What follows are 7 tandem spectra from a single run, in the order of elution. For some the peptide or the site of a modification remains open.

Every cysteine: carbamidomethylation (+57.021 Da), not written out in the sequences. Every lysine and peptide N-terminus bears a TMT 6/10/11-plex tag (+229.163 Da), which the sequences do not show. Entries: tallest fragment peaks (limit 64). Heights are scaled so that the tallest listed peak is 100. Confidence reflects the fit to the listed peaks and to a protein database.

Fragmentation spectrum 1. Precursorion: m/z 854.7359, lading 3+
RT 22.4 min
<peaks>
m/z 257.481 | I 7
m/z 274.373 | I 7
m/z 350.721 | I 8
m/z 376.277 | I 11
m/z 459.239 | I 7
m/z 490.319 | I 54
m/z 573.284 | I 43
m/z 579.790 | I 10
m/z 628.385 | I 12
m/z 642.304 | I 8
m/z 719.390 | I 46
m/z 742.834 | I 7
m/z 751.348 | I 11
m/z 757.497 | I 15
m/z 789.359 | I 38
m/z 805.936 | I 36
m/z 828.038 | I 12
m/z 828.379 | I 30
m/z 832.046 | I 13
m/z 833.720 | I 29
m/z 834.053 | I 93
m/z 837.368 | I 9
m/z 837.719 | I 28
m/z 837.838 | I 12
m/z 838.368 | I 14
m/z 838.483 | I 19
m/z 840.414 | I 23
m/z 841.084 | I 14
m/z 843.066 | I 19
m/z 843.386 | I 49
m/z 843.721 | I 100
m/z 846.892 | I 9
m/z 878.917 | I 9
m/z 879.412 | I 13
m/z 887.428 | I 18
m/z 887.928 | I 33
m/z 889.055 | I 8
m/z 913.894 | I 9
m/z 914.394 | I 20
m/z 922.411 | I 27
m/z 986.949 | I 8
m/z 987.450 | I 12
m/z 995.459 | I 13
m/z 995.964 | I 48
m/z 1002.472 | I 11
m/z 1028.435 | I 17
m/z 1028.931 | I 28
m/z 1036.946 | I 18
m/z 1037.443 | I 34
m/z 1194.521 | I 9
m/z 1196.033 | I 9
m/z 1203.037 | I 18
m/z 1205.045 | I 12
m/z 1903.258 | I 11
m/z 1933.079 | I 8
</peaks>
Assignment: NNDTDNVRNNNNNDNDNK (90%)
PTMs: only the fixed ones
Annotation:
490.319  y2
719.390  y4
573.284  b3
789.359  b5
1037.443  b16++ isotope
887.928  y13++ isotope
1028.931  b16-NH3++ isotope
922.411  b14++
1036.946  b16++
887.428  y13++
1028.435  b16-NH3++
879.412  y13-NH3++ isotope
995.459  y15++
987.450  y15-NH3++ isotope
376.277  y1
1002.472  b7
579.790  b8++
913.894  b14-NH3++
878.917  y13-NH3++
986.949  y15-NH3++

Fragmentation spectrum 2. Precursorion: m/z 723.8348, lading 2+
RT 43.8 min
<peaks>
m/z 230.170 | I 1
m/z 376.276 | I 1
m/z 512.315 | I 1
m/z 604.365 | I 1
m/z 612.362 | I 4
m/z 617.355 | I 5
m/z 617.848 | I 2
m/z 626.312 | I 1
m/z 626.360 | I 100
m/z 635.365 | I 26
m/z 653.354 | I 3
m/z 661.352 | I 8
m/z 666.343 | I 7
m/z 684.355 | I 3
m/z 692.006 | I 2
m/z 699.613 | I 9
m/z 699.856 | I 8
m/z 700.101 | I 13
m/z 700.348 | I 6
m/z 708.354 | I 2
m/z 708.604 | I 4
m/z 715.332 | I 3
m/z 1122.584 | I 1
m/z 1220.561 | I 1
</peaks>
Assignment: RGS[Phospho]S[Phospho]YMK (70%); else RGS[Phospho]SY[Phospho]MK (10%); else RGSS[Phospho]Y[Phospho]MK (5%)
The site of the modification is ambiguous.
Annotation (top candidate):
653.354  y3-NH3
715.332  precursor-NH3++
512.315  b3-H3PO4
230.170  cleaved tag
376.276  y1

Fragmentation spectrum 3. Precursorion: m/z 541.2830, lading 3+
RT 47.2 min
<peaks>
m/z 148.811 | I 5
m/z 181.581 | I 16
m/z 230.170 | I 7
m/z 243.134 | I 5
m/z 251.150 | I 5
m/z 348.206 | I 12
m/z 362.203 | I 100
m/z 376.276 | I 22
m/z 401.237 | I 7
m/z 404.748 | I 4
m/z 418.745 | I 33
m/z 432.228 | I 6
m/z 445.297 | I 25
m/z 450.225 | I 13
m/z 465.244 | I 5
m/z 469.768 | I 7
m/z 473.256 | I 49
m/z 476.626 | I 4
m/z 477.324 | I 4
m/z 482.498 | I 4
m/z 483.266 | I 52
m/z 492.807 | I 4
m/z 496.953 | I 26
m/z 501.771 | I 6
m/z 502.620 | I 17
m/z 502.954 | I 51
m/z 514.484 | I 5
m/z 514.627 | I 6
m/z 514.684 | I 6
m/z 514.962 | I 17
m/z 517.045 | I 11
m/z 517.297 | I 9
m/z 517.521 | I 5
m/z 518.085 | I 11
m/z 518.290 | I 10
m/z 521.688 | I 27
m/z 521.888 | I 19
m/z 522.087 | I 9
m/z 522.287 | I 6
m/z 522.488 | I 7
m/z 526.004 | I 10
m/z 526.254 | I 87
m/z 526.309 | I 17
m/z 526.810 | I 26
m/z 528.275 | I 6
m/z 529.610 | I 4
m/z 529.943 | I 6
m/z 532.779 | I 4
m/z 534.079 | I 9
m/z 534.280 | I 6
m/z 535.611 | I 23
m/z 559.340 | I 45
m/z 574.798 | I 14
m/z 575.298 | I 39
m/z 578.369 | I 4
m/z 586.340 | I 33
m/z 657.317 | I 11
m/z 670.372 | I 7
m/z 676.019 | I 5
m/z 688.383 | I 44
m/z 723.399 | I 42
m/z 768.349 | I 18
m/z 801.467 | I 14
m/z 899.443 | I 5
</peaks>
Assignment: NELHIENS[Phospho]K (99%)
PTMs: phosphorylation on S8
Annotation:
362.203  b4++
483.266  b6++
473.256  b2
559.340  y3-H3PO4
688.383  y4-H3PO4
723.399  b4
575.298  y7++
418.745  b5++
586.340  b3
445.297  y2-H3PO4
535.611  precursor-NH3+++
376.276  y1
768.349  y4-H2O
526.309  y7-H3PO4++
801.467  y5-H3PO4
574.798  b8-H3PO4++
450.225  y5++
657.317  y3
469.768  y6-H3PO4++
230.170  cleaved tag
401.237  y5-H3PO4++
251.150  internal LH
899.443  y5
243.134  internal EL

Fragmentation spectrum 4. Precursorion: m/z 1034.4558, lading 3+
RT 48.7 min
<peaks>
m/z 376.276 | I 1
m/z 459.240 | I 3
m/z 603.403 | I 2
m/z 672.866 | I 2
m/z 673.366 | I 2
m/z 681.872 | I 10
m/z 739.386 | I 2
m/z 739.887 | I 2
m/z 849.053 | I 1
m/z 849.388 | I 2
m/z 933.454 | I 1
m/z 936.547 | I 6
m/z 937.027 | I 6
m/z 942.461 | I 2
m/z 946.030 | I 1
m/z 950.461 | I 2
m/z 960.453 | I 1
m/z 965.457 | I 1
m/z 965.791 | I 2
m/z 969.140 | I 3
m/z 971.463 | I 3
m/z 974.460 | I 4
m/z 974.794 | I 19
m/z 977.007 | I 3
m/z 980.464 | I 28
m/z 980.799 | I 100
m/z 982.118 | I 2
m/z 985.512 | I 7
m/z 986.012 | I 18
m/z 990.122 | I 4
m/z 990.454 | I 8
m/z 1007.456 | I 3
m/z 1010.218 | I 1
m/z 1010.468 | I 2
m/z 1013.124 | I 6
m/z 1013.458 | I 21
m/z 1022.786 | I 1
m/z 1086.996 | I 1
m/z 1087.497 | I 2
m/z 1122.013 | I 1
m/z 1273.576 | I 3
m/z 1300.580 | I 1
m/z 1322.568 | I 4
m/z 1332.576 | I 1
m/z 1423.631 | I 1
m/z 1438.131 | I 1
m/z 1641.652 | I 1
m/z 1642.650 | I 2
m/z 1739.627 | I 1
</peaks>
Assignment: NDRM[Oxidation]S[Phospho]CEYNEDRNICSENLK (90%)
PTMs: oxidation on M4 and phosphorylation on S5
Annotation:
1013.458  precursor-CH4SO+++ isotope
681.872  y9++
1013.124  precursor-CH4SO+++
459.240  b2
739.887  y10++ isotope
739.386  y10++
673.366  y9-H2O++ isotope
942.461  y13++
672.866  y9-H2O++
1087.497  y15++ isotope
1642.650  b11-H3PO4 isotope
603.403  y3
1641.652  b11-H3PO4
1086.996  y15++
1739.627  b11
376.276  y1
933.454  y13-H2O++

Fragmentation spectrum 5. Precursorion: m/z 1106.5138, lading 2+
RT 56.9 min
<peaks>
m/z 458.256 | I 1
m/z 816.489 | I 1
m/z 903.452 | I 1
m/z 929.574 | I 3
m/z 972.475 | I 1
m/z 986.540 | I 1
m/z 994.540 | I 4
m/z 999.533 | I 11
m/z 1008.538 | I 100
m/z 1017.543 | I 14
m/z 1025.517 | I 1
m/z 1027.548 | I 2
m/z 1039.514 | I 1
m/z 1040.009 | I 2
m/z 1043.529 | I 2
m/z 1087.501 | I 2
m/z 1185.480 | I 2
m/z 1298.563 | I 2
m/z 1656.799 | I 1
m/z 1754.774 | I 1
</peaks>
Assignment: NNPSFNS[Phospho]DIS[Phospho]NTRK (55%); else NNPSFNS[Phospho]DISNT[Phospho]RK (30%)
The site of the modification is ambiguous.
Annotation (top candidate):
929.574  y6-H3PO4
1185.480  b8
1087.501  b8-H3PO4
1298.563  b9
1027.548  y6
1656.799  y12-H3PO4
816.489  y5-H3PO4
458.256  b2
903.452  b6
1754.774  y12
972.475  b7-H3PO4

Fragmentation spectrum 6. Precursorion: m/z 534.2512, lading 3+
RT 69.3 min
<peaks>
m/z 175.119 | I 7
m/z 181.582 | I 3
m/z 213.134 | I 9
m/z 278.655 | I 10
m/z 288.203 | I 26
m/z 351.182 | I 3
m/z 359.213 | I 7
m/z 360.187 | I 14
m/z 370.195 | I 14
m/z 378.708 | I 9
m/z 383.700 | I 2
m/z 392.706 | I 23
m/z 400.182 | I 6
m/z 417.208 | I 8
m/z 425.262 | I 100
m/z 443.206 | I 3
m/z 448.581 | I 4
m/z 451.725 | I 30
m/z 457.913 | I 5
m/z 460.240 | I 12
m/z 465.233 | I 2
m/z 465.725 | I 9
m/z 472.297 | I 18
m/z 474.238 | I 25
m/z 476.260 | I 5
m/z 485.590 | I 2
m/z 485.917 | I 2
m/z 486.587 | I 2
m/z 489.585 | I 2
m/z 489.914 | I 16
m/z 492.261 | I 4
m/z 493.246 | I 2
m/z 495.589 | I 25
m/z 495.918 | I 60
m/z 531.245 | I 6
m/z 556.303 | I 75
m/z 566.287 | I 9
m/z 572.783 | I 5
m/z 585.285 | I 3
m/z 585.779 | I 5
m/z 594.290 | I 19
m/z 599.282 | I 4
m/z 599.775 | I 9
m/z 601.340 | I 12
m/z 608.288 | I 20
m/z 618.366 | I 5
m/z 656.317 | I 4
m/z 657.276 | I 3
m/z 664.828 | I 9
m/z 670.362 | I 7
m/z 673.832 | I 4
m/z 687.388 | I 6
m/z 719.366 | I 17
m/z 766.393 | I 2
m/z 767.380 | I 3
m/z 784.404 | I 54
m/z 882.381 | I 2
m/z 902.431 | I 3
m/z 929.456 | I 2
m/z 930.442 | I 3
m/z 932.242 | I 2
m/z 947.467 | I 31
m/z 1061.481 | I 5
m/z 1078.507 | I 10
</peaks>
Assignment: EIES[Phospho]NYMHLR (99%)
PTMs: phosphorylation on S4
Annotation:
425.262  y3
556.303  y4
784.404  b5-H3PO4
947.467  b6-H3PO4
288.203  y2
608.288  b8-H3PO4++
472.297  b2
719.366  y5
360.187  y5++
601.340  b3
1078.507  b7-H3PO4
278.655  y4++
664.828  b9-H3PO4++
213.134  y3++
417.208  y6++
359.213  b1
175.119  y1
670.362  b4-H3PO4
572.783  y9-H3PO4++
902.431  y7-H3PO4
657.276  b8++
882.381  b5

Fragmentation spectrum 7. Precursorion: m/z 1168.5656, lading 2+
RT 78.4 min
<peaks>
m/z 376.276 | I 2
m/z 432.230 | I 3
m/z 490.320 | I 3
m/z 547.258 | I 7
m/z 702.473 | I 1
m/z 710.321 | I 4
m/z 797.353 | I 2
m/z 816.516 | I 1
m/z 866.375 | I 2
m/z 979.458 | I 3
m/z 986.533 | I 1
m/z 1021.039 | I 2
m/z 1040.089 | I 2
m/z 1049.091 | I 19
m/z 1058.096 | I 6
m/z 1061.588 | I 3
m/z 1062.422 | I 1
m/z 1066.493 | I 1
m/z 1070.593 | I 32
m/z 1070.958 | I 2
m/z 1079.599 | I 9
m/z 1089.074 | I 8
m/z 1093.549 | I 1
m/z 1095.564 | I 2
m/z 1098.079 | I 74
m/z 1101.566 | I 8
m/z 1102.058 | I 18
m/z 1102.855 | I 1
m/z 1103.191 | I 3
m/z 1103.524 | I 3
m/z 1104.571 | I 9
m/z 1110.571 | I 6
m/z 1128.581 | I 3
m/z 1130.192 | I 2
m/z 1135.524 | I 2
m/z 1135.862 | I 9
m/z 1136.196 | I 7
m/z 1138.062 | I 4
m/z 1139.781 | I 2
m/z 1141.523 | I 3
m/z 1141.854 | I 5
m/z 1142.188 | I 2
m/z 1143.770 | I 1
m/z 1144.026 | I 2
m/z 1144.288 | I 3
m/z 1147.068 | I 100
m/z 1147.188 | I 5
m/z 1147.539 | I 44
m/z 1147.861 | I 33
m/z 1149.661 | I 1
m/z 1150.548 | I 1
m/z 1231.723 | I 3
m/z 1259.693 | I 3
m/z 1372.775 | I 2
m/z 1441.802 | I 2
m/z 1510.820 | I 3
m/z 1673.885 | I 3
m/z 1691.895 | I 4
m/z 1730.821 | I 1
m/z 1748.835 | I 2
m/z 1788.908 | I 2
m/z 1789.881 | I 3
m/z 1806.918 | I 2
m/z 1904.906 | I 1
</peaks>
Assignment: SDDYSS[Phospho]LSNNQNLVNK (90%)
PTMs: phosphorylation on S6
Annotation:
547.258  b3
1691.895  y13-H3PO4
710.321  b4
1259.693  y9
432.230  b2
490.320  y2
1789.881  y13
979.458  b7-H3PO4
1372.775  y10
1441.802  y11-H3PO4
1748.835  b14-H3PO4
1806.918  y14-H3PO4
797.353  b5
866.375  b6-H3PO4
376.276  y1
816.516  y5
1066.493  b8-H3PO4
1904.906  y14
702.473  y4

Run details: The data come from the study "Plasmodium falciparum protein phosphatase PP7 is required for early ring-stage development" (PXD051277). The sample derives from Plasmodium falciparum 3D7. Conditions of this sample: strain: 3D7 DiCre PP7-HA:loxP; material: schizonts (saponin-lysed parasite pellet); medium: RPMI 1640 with Albumax II in human erythrocytes; extract: SMOAC phosphopeptide enrichment, basic reversed-phase fractionation; tmt channels: vehicle (DMSO) vs rapamycin-induced PP7 disruption, 5 each; fraction: fraction 4. The sample was digested using trypsin. For these measurements the instrument was Orbitrap Eclipse and fragmentation was done by CID.